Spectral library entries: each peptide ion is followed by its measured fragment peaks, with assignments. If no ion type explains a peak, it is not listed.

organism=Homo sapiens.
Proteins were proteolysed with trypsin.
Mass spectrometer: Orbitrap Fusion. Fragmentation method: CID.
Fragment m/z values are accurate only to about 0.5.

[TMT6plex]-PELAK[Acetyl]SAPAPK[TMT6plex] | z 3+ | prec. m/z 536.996
321.3	395	y4^2+
376.3	76	y1
405.8	270	b5^2+
440.2	191	b6-H2O^2+
449.3	72	b6^2+
473.3	273	y2
474.4	54	y2 M+1
475.9	999	b7-H2O^2+
484.9	168	b7^2+
521.0	88	y8^2+
569.0	128	b9^2+
640.3	41	b4
641.4	731	y4
642.5	96	y4 M+1
810.5	24	b5
968.4	178	b7
Confidence: 0.99

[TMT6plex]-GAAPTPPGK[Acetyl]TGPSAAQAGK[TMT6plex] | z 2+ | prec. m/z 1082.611
330.2	86	a2
358.2	121	b2
429.3	263	b3
433.3	58	y2
599.4	169	a5
609.2	80	b5-H2O
627.4	632	b5
632.5	69	y4
703.4	86	y5
760.6	111	y14-H2O^2+
769.4	943	y14^2+
868.8	82	y16^2+
904.2	71	y17^2+
958.4	161	y8
1015.5	302	y9
1016.7	95	y9 M+1
1048.6	232	b9
1049.5	75	b9 M+1
1073.8	172	precursor-H2O^2+
1116.7	273	y10
1149.6	177	b10
1206.6	75	b11
1343.6	114	y12
1344.5	111	y12 M+1
1440.9	145	y13
1537.9	999	y14
1538.9	192	y14 M+1
1736.1	363	y16
1736.9	86	y16 M+1
Confidence: 0.99

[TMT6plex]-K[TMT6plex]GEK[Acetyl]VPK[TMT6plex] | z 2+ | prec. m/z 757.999
376.4	95	y1
455.4	20	y2-H2O
472.3	99	b4^2+
473.4	999	y2
474.5	32	y2 M+1
559.5	45	a1
572.4	87	y3
587.5	232	b1
644.4	42	b2
742.4	127	y4
743.5	69	y4 M+1
745.5	33	a3
749.1	171	precursor-H2O^2+
773.5	150	b3
871.7	29	y5
928.7	215	y6
943.6	313	b4
1014.8	134	a5
1042.7	807	b5
Confidence: 0.99